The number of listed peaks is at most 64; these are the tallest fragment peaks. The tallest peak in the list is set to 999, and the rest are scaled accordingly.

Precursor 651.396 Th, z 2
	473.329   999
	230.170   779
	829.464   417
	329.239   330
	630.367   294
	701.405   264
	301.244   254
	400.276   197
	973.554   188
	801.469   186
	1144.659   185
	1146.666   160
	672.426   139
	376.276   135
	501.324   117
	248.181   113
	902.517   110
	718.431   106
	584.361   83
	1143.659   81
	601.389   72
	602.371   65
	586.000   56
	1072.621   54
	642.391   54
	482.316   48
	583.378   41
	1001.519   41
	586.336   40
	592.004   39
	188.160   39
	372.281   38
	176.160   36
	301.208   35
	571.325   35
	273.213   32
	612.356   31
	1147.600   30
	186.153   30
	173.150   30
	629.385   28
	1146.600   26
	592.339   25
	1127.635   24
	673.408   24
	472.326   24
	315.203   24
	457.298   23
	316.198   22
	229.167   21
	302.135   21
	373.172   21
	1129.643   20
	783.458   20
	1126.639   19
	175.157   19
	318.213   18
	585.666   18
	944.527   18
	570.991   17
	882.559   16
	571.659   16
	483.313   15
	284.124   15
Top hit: [TMT6plex]-VATEAQPK[TMT6plex] 0.99
Mods: a TMT 6/10/11-plex tag on the N-terminus and a TMT 6/10/11-plex tag on K8 | Chemical formula: C52[13C]8H102N12[15N]2O17 | Calculated monoisotopic mass: 1300.7756 Da | Explained intensity: 76% | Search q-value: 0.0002 | Measured neutral mass: 1300.777 Da
Fragment ions: 376.276 -> y1, 473.329 -> y2, 601.389 -> y3, 672.426 -> y4, 801.469 -> y5, 902.517 -> y6, 973.554 -> y7, 329.239 -> b1, 400.276 -> b2, 501.324 -> b3, 630.367 -> b4, 701.405 -> b5, 829.464 -> b6, 583.378 -> y3-18, 584.361 -> y3-17, 783.458 -> y5-18, 483.313 -> b3-18, 612.356 -> b4-18, 301.244 -> a1, 372.281 -> a2, 602.371 -> a4, 673.408 -> a5, 642.391 -> precursor-18^2+, 284.124 -> internal ATE-18, 302.135 -> internal ATE, 373.172 -> internal ATEA, 230.170 -> cleaved tag

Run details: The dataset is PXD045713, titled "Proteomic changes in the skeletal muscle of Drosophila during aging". Sample species: Drosophila melanogaster. Recorded for this sample: run type: fraction series; strain: w1118; material: thorax (skeletal muscle), male; mixed conditions: age 1 week and 8 weeks; fraction: 15. The digestion used trypsin. Fragmentation was carried out by HCD, with Orbitrap Fusion as the instrument.